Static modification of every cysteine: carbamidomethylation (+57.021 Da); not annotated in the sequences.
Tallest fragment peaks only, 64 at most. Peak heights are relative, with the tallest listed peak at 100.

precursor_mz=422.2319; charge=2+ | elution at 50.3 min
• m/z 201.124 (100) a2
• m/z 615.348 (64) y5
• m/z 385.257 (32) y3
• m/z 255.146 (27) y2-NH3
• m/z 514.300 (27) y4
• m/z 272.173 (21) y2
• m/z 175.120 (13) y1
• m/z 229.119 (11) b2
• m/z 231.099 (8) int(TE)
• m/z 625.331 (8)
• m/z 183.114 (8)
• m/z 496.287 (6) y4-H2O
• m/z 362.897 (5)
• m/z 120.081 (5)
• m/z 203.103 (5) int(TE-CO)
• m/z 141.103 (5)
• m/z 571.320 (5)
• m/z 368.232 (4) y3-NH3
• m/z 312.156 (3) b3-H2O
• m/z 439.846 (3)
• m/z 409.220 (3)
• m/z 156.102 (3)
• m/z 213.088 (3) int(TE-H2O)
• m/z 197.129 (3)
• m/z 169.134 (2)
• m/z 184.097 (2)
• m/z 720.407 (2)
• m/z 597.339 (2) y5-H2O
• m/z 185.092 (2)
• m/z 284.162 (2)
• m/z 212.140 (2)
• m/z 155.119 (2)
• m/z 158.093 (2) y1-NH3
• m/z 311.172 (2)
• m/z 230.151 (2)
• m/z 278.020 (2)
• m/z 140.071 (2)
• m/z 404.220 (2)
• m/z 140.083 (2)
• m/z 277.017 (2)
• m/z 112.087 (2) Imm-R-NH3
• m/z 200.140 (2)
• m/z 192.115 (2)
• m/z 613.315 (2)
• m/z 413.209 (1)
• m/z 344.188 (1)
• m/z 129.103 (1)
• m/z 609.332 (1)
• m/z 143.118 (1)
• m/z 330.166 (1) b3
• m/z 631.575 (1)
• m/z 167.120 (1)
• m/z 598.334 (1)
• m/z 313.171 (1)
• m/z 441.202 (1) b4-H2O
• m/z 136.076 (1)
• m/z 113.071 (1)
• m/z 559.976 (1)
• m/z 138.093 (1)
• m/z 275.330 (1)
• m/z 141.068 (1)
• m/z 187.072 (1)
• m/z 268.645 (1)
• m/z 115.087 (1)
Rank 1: DLTELPR (98%)
Mods: none | Molecular formula: C36H62N10O13 | Calculated monoisotopic mass: 842.4498 Da | Observed mass: 842.449 Da

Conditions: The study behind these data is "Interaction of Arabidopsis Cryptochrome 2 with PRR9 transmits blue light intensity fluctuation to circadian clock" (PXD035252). Sample source (organism): Arabidopsis thaliana. The sample: genotype: PRR9:PRR9-GFP transgenic; material: seedlings; treatment: blue light 40 µmol m-2 s-1; time: 5 h blue light from ZT0 (ZT5); medium: MS medium with 3% sucrose; extract: GFP-Trap immunoprecipitation of PRR9-GFP, on-bead trypsin digest. Digestion enzyme: trypsin. Instrument = Orbitrap Fusion Lumos; fragmentation = HCD.